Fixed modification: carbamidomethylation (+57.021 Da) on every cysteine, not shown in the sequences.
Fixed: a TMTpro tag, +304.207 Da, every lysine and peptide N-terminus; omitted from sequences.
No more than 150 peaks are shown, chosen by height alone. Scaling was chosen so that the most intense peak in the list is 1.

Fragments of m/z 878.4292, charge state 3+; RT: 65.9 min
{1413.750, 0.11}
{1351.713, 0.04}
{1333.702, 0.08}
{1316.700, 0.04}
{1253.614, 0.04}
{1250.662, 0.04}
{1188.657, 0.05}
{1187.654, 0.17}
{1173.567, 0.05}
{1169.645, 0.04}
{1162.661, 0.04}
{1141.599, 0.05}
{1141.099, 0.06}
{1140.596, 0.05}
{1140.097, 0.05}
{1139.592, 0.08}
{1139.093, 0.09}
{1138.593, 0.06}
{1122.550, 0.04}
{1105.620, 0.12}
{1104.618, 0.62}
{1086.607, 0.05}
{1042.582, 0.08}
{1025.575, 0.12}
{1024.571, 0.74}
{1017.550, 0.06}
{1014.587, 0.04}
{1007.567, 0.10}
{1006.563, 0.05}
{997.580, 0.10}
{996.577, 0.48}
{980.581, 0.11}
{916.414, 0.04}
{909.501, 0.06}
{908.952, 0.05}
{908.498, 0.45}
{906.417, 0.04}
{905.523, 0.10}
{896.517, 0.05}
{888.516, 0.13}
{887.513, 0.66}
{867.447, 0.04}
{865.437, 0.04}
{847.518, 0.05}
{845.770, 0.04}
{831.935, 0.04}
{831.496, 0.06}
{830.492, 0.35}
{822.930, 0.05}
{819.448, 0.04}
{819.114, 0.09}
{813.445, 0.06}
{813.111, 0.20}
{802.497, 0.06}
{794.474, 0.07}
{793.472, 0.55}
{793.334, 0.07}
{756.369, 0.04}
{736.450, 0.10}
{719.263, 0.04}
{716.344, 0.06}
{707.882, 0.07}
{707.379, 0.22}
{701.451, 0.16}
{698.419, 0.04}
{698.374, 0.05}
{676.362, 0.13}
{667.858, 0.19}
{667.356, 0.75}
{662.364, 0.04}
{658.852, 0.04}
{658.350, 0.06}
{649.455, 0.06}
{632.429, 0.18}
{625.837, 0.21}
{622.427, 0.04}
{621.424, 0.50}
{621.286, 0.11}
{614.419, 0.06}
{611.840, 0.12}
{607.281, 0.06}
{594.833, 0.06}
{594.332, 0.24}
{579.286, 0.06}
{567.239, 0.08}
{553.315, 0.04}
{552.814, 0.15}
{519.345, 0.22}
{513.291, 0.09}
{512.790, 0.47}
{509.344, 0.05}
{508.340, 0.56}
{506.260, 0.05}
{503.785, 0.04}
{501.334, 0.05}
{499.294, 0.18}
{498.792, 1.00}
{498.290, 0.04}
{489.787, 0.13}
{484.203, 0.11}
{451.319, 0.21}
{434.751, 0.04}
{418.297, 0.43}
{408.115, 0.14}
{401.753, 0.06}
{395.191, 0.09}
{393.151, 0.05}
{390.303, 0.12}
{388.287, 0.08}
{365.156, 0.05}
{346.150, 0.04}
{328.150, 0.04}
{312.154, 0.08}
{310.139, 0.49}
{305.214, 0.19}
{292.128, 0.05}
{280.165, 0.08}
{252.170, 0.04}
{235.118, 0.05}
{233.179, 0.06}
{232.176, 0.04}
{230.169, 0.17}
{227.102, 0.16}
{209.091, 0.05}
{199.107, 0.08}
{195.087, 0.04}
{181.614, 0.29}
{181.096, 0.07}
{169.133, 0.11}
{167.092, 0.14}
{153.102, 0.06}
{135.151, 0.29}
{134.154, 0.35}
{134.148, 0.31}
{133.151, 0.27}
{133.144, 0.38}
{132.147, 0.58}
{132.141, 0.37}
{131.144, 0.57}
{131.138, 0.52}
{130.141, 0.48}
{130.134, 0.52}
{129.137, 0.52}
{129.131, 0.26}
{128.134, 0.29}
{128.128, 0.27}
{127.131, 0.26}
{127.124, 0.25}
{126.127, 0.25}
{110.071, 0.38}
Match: LTLS[Phospho]EGHPET[Phospho]PVDGDLGK
Probability correct: 99%
Matched intensity: 69% | Cleavages seen: 12 of 17 | Protein match: Protein prune homolog 2 (PRUNE2, Q8WUY3) | Species: Homo sapiens | Measured neutral mass: 2632.266 Da | Residues whose order the peaks leave open: S4-H7, P8-T10
Fragment assignments:
| m/z | ion |
|---|---|
| 110.071 | immonium H |
| 126.127 | reporter ion |
| 127.124 | reporter ion |
| 127.131 | reporter ion |
| 128.128 | reporter ion |
| 128.134 | reporter ion |
| 129.131 | reporter ion |
| 129.137 | reporter ion |
| 130.134 | reporter ion |
| 130.141 | reporter ion |
| 131.138 | reporter ion |
| 131.144 | reporter ion |
| 132.141 | reporter ion |
| 132.147 | reporter ion |
| 133.144 | reporter ion |
| 133.151 | reporter ion |
| 134.148 | reporter ion |
| 134.154 | reporter ion |
| 135.151 | reporter ion |
| 167.092 | int. GH-28 |
| 195.087 | int. GH |
| 199.107 | int. PE-28 |
| 209.091 | int. PE-18 |
| 227.102 | int. PE |
| 235.118 | int. HP |
| 305.214 | intact tag |
| 312.154 | int. PVD |
| 390.303 | a1 |
| 408.115 | int. PET[Phospho] |
| 418.297 | b1 |
| 451.319 | y1 |
| 484.203 | int. PVDGD |
| 501.334 | b2-18 |
| 508.340 | y2 |
| 509.344 | y2 isotope |
| 512.790 | b7-98^2+ |
| 513.291 | b7-98^2+ isotope |
| 519.345 | b2 |
| 552.814 | y8^2+ |
| 553.315 | y8^2+ isotope |
| 594.332 | y9-98^2+ |
| 594.833 | y9-98^2+ isotope |
| 614.419 | b3-18 |
| 621.424 | y3 |
| 622.427 | y3 isotope |
| 625.837 | b9-98^2+ |
| 632.429 | b3 |
| 701.451 | b4-98 |
| 707.379 | y11-98^2+ |
| 707.882 | y11-98^2+ isotope |
| 716.344 | b10-98^2+ |
| 719.263 | int. PET[Phospho]PVD |
| 736.450 | y4 |
| 756.369 | y11^2+ |
| 793.472 | y5 |
| 794.474 | y5 isotope |
| 830.492 | b5-98 |
| 831.496 | b5-98 isotope |
| 845.770 | precursor-98^3+ |
| 887.513 | b6-98 |
| 888.516 | b6-98 isotope |
| 908.498 | y6 |
| 909.501 | y6 isotope |
| 1007.567 | y7 |
| 1024.571 | b7-98 |
| 1025.575 | b7-98 isotope |
| 1086.607 | y8-18 |
| 1104.618 | y8 |
| 1105.620 | y8 isotope |
| 1122.550 | b7 |
| 1187.654 | y9-98 |
| 1188.657 | y9-98 isotope |
| 1250.662 | b9-98 |
| 1316.700 | y10-98 |
| 1413.750 | y11-98 |

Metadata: Sample: Homo sapiens. The digest was prepared with trypsin. MS/MS on Orbitrap Eclipse, fragmentation by HCD.